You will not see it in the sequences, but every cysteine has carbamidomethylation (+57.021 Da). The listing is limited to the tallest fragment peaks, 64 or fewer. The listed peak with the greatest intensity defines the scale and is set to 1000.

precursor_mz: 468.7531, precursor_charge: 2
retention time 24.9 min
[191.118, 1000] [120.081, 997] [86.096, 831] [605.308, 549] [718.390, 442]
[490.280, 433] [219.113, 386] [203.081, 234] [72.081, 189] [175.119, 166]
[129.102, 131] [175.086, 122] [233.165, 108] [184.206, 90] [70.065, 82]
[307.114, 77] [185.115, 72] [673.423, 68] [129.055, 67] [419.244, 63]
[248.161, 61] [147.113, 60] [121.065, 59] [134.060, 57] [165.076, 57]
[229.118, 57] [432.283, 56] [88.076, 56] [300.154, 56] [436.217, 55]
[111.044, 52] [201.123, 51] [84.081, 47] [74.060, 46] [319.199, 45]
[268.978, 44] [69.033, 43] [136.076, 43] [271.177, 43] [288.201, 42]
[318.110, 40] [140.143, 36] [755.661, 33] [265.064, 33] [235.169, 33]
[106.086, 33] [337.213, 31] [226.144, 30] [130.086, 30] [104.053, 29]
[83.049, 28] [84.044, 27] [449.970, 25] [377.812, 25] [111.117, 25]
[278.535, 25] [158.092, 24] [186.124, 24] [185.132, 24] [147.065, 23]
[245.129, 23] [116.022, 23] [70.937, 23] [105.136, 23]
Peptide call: AFIDAMIR
Match confidence: near certain, 99%
Mods: none
Elemental formula: C42H69N11O11S
Calculated mass: 935.4899 Da
Precursor error: +1.9 ppm
Explained intensity: 67%
Backbone bonds with an ion: 6 of 7
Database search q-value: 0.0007
Precursor neutral mass: 935.492 Da
Stretches of unproven order: A1-F2
Ion assignments: {"a2+": 191.118, "imm F": 120.081, "imm L/I": 86.096, "y5+": 605.308, "y6+": 718.390, "y4+": 490.280, "b2+": 219.113, "y1+": 175.119, "y3+": 419.244, "internal ID": 229.118, "internal IDA": 300.154, "internal ID-CO": 201.123, "y2-NH3+": 271.177, "y2+": 288.201, "internal DAM": 318.110, "imm M": 104.053, "y1-NH3+": 158.092, "internal MI": 245.129}

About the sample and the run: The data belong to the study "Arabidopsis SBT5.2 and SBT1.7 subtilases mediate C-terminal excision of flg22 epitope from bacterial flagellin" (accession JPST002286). The proteins were cleaved with trypsin. Spectra were recorded on Q Exactive using HCD fragmentation.